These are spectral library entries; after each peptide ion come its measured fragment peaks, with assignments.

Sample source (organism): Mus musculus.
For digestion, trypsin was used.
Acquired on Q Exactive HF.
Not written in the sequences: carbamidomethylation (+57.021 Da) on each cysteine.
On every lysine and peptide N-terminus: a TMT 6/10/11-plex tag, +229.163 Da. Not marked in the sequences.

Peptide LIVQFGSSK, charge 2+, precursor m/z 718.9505
101.072 3 Imm-Q
110.072 15
120.081 15 Imm-F
136.076 4
156.122 2
157.119 2
157.134 5
159.092 8
173.150 4
175.119 5
175.156 4
176.160 5
185.129 8
185.165 2
186.153 5
188.160 9
219.147 3
219.154 3
220.150 8
228.135 2 VQ internal
229.166 3
230.170 100 whole tag
248.181 11
273.213 3
301.207 5
301.244 3
314.171 3
315.260 21 a1
329.238 3
331.218 3
342.271 2
343.254 45 b1
359.213 2
376.276 21 y1
389.205 2
400.276 3
405.229 3
406.231 6
428.344 6 a2
442.323 5
456.339 28 b2
457.297 2
463.308 6 y2
473.328 7
501.324 2
517.264 4
527.414 3 a3
550.341 4 y3
555.408 13 b3
572.434 2
607.362 12 y4
655.474 2 a4
683.467 11 b4
754.431 13 y5
792.378 2
830.539 3 b5
865.464 4 y6-NH3
882.490 7 y6
891.443 2
981.559 7 y7
1094.640 3 y8
1278.767 2
1279.767 5
1282.765 2
Estimated probability: 99%

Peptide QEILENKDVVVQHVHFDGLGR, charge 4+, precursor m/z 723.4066
101.072 6 Imm-Q
110.072 100 Imm-H
112.087 3 Imm-R-NH3
120.081 13 Imm-F
136.076 4
155.082 4
158.092 7 y1-NH3
166.061 4
175.119 13 y1
209.140 8 HV-CO internal
215.114 6 y2-NH3
221.104 4
230.170 26 whole tag
237.135 8 HV internal
249.098 3
257.140 7 HF-CO internal
285.135 8 HF internal
320.124 7 FDG internal
325.150 7
358.229 9 b1
376.276 7
382.151 4
400.163 3 HFD internal
401.205 14 y7(2+)
402.246 58 y4
433.297 10
463.307 6
487.272 20 b2
504.334 4
517.274 13 y5
519.314 6
529.312 7
548.324 4
578.784 6
587.336 7 NKD internal
600.356 20 b3
628.380 9
635.358 3
657.397 5 b7(2+)
664.341 29 y6
682.376 9
713.441 11 b4
714.910 72 b8(2+)
716.375 3 ENKD internal
743.406 6
750.446 5
763.943 5
764.446 33 b9(2+)
784.377 4 y7-NH3
799.981 6
801.400 42 y7
813.476 4
813.978 39 b10(2+)
829.454 5
842.483 7 b5
856.485 4
863.511 20 b11(2+)
872.024 7
892.390 3
900.470 16 y8
913.539 4
927.540 18 b12(2+)
957.536 5
1037.524 8 y9
Estimated probability: 99%

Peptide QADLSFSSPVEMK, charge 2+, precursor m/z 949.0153
101.071 3 Imm-Q
102.056 5 Imm-E
110.072 15
120.081 10 Imm-F
124.087 4
136.076 4
156.077 5
158.093 4
169.134 5 PV-CO internal
173.150 6
175.119 14
175.157 5
176.160 8
186.153 5
188.160 10
197.129 4 PV internal
201.124 3 LS internal
207.113 3
229.167 4
230.171 100 whole tag
247.197 5
326.171 5 PVE internal
330.234 13 a1
343.255 3
351.196 3
358.229 24 b1
376.276 33 y1
377.239 6
388.258 4
401.271 5 a2
406.206 4
416.253 9
429.267 8 b2
459.314 5
507.317 19 y2
515.318 7
544.294 55 b3
572.326 6
575.289 4
614.389 4
618.389 5
636.359 11 y3
657.375 12 b4
685.409 4
704.331 14
716.416 3 a5
726.400 5 b5-H2O
744.411 16 b5
791.483 4
817.414 5
832.481 20 y5
863.485 5 a6
873.469 4 b6-H2O
891.480 7 b6
903.430 5
919.515 6 y6
978.511 8 b7
998.419 5
1006.546 6 y7
1037.553 3 a8
1047.533 7 b8-H2O
1065.542 6 b8
1153.615 4 y8
1240.650 4 y9
Estimated probability: 99%

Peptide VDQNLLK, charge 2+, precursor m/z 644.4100
101.072 3 Imm-Q
110.072 5
120.081 3
136.076 6
159.134 1
173.150 4
175.119 5
175.157 2
176.160 5
186.153 5
188.160 9
215.729 1
229.167 3
230.170 100 whole tag
244.093 5 DQ internal
273.213 4
301.208 5
301.244 15 a1
329.239 17 b1
344.286 2
346.265 2
358.135 4 DQN internal
359.213 1
372.282 1
376.276 28 y1
387.293 1
390.201 2
390.292 4
402.255 1
432.230 1
444.266 32 b2
461.292 1
471.220 2 DQNL internal
489.360 15 y2
517.284 9
537.361 2
543.350 1
544.331 3 a3
557.351 5
572.324 10 b3
602.444 6 y3
635.894 3 p-NH3(2+)
648.325 2
658.373 7 a4
671.430 4
686.368 25 b4
716.491 5 y4
730.469 3
770.454 4
771.457 12 a5
799.452 14 b5
827.522 5 y5-NH3
844.547 6 y5
912.537 7 b6
930.550 3
959.570 6 y6
1112.659 1
1113.652 3
1116.665 2
1129.574 2
1129.677 6
1130.697 9
1132.702 7
1133.695 7
Estimated probability: 99%

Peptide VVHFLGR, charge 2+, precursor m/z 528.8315
101.072 4
102.056 4
110.072 39 Imm-H
112.088 10 Imm-R-NH3
113.071 4
115.087 6
116.071 6
120.081 28 Imm-F
136.076 11
155.082 5
158.093 11 y1-NH3
173.150 5
175.119 43 y1
175.157 4
176.160 5
186.153 5
188.160 8
215.114 4 y2-NH3
229.167 4
230.171 100 whole tag
232.141 5 y2
233.165 4
237.135 8
247.197 4
257.141 4
271.177 6
272.135 4
273.213 10
283.187 14
285.135 9
287.192 6
287.229 4
289.163 9
301.244 19 a1
315.260 8
317.202 19
329.239 20 b1
343.255 12
345.225 3 y3
376.276 15
380.209 4
384.204 7 VHF internal
428.307 25 b2
433.297 5
447.312 4
456.340 5
459.245 6
473.329 5
492.293 4 y4
511.337 4
537.375 5 a3
554.313 10
558.310 8
565.367 20 b3
585.384 4
598.367 5
600.385 6
600.856 4
629.352 6 y5
712.444 5
728.423 7 y6
898.527 14
901.548 4
902.538 9
Estimated probability: 99%

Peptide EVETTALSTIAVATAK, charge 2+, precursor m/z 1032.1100
110.072 11
120.081 5
136.076 4
173.150 5
175.119 6
175.157 5
176.160 5
186.153 4
188.160 8
229.166 3
230.170 100 whole tag
248.181 3
284.161 4
301.244 10
329.239 17
331.218 21 a1
355.198 4
359.213 57 b1
373.208 4 TALS internal
376.276 43 y1
421.727 7
430.287 12 a2
430.732 3
447.313 26 y2
458.282 27 b2
476.308 11
487.275 4
547.345 9
548.361 32 y3
559.330 10 a3
587.325 42 b3
619.399 35 y4
644.339 4
648.392 3
660.378 7 a4
670.364 6 b4-H2O
676.387 11
688.373 23 b4
718.467 16 y5
745.394 8
761.426 8 a5
771.411 15 b5-H2O
789.420 33 b5
789.504 23 y6
816.431 6
832.465 5 a6
842.446 15 b6-H2O
860.457 50 b6
875.523 5
902.591 7 y7
903.512 8
945.548 4 a7
973.543 29 b7
1003.637 7 y8
1042.564 9 b8-H2O
1060.573 13 b8
1090.670 12 y9
1099.586 4
1125.600 7
1143.612 19 b9-H2O
1161.622 7 b9
1203.756 4 y10
1256.693 9 b10-H2O
1345.744 11 b11
Estimated probability: 99%